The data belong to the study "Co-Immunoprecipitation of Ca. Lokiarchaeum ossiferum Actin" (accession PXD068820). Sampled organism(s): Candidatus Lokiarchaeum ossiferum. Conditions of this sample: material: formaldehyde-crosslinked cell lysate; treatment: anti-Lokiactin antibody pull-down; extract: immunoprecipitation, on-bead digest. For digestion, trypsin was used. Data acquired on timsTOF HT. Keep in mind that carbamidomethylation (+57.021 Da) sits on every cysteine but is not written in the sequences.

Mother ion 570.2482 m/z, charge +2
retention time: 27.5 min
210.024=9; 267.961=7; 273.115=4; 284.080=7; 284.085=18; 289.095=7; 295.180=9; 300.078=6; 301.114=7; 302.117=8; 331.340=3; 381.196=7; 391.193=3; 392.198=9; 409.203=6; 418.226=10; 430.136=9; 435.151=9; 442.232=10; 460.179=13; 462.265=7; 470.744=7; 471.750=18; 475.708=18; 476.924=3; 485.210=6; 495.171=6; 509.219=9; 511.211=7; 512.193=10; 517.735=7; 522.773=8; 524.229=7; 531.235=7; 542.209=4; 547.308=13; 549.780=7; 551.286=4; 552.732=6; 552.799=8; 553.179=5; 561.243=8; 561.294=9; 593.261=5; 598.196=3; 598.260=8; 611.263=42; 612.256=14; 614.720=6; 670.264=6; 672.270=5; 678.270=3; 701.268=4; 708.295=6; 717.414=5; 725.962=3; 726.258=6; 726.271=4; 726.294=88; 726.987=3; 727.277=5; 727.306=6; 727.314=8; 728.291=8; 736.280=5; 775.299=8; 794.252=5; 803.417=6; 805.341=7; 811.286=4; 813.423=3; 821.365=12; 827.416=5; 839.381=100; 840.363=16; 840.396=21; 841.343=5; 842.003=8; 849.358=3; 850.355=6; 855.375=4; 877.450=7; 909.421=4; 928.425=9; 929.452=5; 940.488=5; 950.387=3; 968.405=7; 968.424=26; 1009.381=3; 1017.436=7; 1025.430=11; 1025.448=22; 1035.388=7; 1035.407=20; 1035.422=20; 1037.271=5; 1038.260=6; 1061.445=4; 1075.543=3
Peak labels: 409.20 y3; 524.23 y4; 611.26 y5; 726.29 y6; 839.38 y7; 968.42 y8; 1025.45 y9; 301.11 b3; 391.19 y3-H2O; 593.26 y5-H2O; 708.30 y6-H2O; 821.37 y7-H2O; 475.71 y8-H2O^2; 284.09 b3-NH3; 511.21 b5-H2O; 512.19 b5-NH3; 273.12 a3; 561.24 p-H2O^2
Candidate: NGELDSDDFK
Match confidence: very high, 99%
Modifications: none | Elemental formula: C47H70N12O21 | Monoisotopic mass: 1138.4778 Da | Precursor error: +3.5 ppm | Share of listed intensity explained: 40% | Backbone bonds with an ion: 7 of 9 | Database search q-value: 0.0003 | Protein match: Ribonuclease FAU-1 (NEF87_004668, A0ABY6HXX9) | Position in protein: 134-143 | Organism: Candidatus Lokiarchaeum | Neutral mass: 1138.482 Da